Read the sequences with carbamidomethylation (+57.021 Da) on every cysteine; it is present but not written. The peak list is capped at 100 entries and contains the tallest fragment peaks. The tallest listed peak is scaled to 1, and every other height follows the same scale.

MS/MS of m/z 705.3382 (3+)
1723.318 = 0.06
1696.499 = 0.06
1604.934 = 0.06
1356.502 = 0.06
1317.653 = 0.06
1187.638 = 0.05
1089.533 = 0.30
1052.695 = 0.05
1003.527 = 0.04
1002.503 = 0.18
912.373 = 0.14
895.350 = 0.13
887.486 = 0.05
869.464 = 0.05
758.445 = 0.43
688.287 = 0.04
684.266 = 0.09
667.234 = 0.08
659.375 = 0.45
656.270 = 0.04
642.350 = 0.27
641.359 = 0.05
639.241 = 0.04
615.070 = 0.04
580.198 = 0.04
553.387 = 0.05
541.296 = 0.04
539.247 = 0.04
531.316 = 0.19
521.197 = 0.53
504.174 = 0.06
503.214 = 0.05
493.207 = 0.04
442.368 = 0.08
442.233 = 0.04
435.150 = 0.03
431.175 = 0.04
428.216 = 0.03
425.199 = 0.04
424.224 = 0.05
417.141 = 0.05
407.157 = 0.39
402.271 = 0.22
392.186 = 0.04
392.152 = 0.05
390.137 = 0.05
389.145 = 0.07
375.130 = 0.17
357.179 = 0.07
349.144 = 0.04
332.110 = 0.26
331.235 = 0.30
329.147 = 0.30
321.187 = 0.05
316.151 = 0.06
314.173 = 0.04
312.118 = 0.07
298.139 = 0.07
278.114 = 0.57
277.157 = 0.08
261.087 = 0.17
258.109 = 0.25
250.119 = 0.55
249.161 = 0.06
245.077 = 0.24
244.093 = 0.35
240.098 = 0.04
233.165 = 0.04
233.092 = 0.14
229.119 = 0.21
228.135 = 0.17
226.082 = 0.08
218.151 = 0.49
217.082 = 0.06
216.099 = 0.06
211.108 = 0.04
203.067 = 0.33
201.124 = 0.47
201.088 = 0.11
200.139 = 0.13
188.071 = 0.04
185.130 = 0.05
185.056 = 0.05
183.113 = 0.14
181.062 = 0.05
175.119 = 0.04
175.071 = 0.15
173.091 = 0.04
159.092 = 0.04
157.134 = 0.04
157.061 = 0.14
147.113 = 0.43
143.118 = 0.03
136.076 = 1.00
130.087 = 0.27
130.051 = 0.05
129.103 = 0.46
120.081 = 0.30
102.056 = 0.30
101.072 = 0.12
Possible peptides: {"NYNEYLDISDEVQEALAK": "99%"}
Modified residues: none | Chemical formula: C92H140N22O35 | Mass error: +3.6 ppm | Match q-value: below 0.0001 | Measured neutral mass: 2112.993 Da | Order not shown by the fragments: N1-Y2
Peak assignments: {"136.076": "immonium Y", "278.114": "b2", "250.119": "a2", "521.197": "b4", "218.151": "y2", "201.124": "y2-NH3", "129.103": "y1-H2O", "659.375": "y6", "147.113": "y1", "758.445": "y7", "407.157": "YNE internal", "244.093": "NE internal", "203.067": "SD internal", "329.147": "QEA internal", "1089.533": "y10", "331.235": "y3", "102.056": "immonium E", "130.087": "y1-NH3", "642.350": "y6-NH3", "332.110": "SDE internal", "258.109": "QE internal", "245.077": "DE internal", "402.271": "y4", "229.119": "LD internal", "531.316": "y5", "1002.503": "y9", "375.130": "b3-NH3", "261.087": "b2-NH3", "228.135": "VQ internal", "175.071": "SD-CO internal", "912.373": "b7", "200.139": "y2-H2O", "895.350": "b7-NH3", "101.072": "immonium Q", "201.088": "EA internal", "684.266": "b5", "667.234": "b5-NH3", "226.082": "NE-H2O internal", "277.157": "YL internal", "389.145": "YNE-H2O internal", "298.139": "DIS-H2O internal", "357.179": "EVQ internal", "216.099": "NE-CO internal", "217.082": "DE-CO internal", "249.161": "YL-CO internal", "316.151": "DIS internal", "1317.653": "y12", "504.174": "b4-NH3", "641.359": "y6-H2O", "887.486": "y8", "321.187": "y6-H2O++", "869.464": "y8-H2O", "392.152": "b3", "185.130": "AL internal", "185.056": "SD-H2O internal", "656.270": "a5", "157.134": "AL-CO internal", "240.098": "QE-H2O internal", "173.091": "EA-CO internal", "431.175": "DISD internal", "314.173": "EAL internal", "442.233": "QEAL internal", "493.207": "a4", "428.216": "VQEA internal"}

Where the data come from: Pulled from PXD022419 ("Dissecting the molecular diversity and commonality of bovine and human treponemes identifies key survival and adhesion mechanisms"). Experimental condition: material: cell pellet. Digestion: trypsin. Spectrometer: Q Exactive.